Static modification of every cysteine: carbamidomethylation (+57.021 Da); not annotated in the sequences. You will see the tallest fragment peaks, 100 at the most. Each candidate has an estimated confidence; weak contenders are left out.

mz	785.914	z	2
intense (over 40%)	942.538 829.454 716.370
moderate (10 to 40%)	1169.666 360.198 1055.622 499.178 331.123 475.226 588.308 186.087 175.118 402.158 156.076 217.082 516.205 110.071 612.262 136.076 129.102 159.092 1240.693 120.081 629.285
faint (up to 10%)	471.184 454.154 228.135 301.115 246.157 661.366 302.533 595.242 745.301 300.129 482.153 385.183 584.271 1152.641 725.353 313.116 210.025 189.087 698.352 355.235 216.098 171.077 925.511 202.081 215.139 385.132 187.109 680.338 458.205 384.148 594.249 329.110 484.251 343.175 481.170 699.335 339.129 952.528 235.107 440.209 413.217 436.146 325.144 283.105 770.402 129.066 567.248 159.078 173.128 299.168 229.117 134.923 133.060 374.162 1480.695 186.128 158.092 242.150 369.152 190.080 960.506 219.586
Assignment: TDNANILLQIDNAR
Chance of being right: 0.99
Mods: none; Molecular formula: C65H111N21O24; Theoretical neutral mass: 1569.8111 Da; Explained intensity: 69%; Backbone bonds with an ion: 12 of 13; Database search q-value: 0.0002; Source protein: Keratin, type I cytoskeletal 10 (KRT10, P13645); Residues: 215-228; Species: Homo sapiens; Neutral mass: 1569.813 Da; Specificity: one end was not made by the enzyme; Order taken from the database: T1-D2
Marked peaks:
942.54: y8
829.45: y7
716.37: y6
1169.67: y10
360.20: y3
1055.62: y9
499.18: b5-NH3
331.12: b3
475.23: y4
588.31: y5
186.09: internal NA
175.12: y1
402.16: b4
217.08: b2
516.21: b5
612.26: b6-NH3
1240.69: y11
629.29: b6
228.14: internal NI
301.12: internal DNA
246.16: y2
300.13: internal NAN
1152.64: y10-NH3
725.35: b7-NH3
313.12: b3-H2O
189.09: a2
698.35: y6-H2O
355.24: internal LLQ
925.51: y8-NH3
385.13: b4-NH3
458.21: y4-NH3
384.15: b4-H2O
343.18: y3-NH3
699.34: y6-NH3
413.22: internal NANI
229.12: internal ID
158.09: y1-NH3
242.15: internal LQ

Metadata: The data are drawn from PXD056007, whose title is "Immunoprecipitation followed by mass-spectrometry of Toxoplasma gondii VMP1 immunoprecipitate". The sample derives from Toxoplasma gondii RH. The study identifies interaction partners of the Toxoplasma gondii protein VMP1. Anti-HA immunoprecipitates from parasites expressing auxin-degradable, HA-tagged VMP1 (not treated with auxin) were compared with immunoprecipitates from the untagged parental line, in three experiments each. Cleavage enzyme: trypsin. How were the spectra acquired? On Q Exactive HF, using HCD.